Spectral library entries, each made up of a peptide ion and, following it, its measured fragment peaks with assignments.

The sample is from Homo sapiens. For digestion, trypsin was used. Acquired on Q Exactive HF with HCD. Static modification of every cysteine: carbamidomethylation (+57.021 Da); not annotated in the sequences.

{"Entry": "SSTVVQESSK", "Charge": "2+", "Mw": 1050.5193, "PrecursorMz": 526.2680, "peak_list": [[129.102, 100, "y1-18"], [147.113, 96, "y1"], [130.086, 60, "y1-17"], [516.731, 57], [677.348, 47, "y6"], [755.312, 34], [216.294, 31], [278.153, 29], [102.055, 28, "imm E"], [521.210, 25], [512.255, 25], [136.076, 25], [140.071, 24], [820.383, 24], [684.275, 23], [110.071, 22], [104.053, 22], [185.092, 22], [173.128, 21], [258.109, 19, "b3-18"], [203.102, 19], [234.145, 18, "y2"], [578.278, 18, "y5"], [349.190, 17], [213.087, 16], [508.222, 16], [776.410, 15, "y7"], [303.277, 14], [410.691, 14], [493.216, 14], [649.311, 13], [175.119, 13], [461.215, 13], [216.319, 12], [195.077, 12], [240.099, 12], [158.081, 11], [249.160, 11], [357.179, 10, "b4-18"], [790.358, 10], [101.071, 10, "imm Q"], [773.319, 10], [129.066, 9], [656.275, 9], [240.134, 8], [201.123, 8], [674.280, 8], [738.285, 8], [561.257, 8, "y5-17"], [120.081, 8], [301.127, 8], [543.232, 8], [887.362, 7], [147.076, 7, "a2"], [258.143, 7], [476.186, 7], [775.324, 7], [231.098, 7], [309.130, 7], [365.158, 7], [763.352, 7], [233.132, 6], [877.461, 6, "y8"], [216.631, 6]]}
Assignment confidence: 99%

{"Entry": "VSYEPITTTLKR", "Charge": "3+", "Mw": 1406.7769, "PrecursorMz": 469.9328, "peak_list": [[136.076, 100, "imm Y"], [283.144, 55], [120.081, 46], [627.314, 45], [247.111, 44], [467.704, 37], [367.198, 28], [175.119, 22, "y1"], [129.102, 20], [261.123, 18], [719.442, 17, "y6"], [929.578, 16, "y8"], [187.144, 16], [465.292, 14, "y8^2"], [314.161, 13], [223.108, 13], [233.128, 12], [183.149, 12], [110.072, 11], [403.183, 11], [530.260, 11], [204.134, 9], [147.113, 8], [510.248, 8], [934.401, 8], [524.247, 8], [239.212, 7], [251.103, 7], [159.113, 7, "a2"], [712.438, 6], [453.707, 6], [723.410, 6], [187.108, 6, "b2"], [1047.479, 6], [215.139, 6], [424.181, 5], [389.659, 5], [520.808, 5, "y9-18^2"], [130.087, 5], [228.134, 5], [235.144, 5], [265.119, 5], [618.397, 5, "y5"], [102.055, 5, "imm E"], [211.144, 4], [452.219, 4], [130.066, 4], [675.317, 4], [311.138, 4], [201.123, 4], [677.366, 3], [267.150, 3], [382.233, 3], [197.129, 3], [832.530, 3, "y7"], [340.194, 3], [774.381, 3], [238.122, 3], [560.293, 3], [481.206, 3], [101.071, 3], [186.124, 3], [119.049, 3], [458.700, 3]]}
Assignment confidence: 99%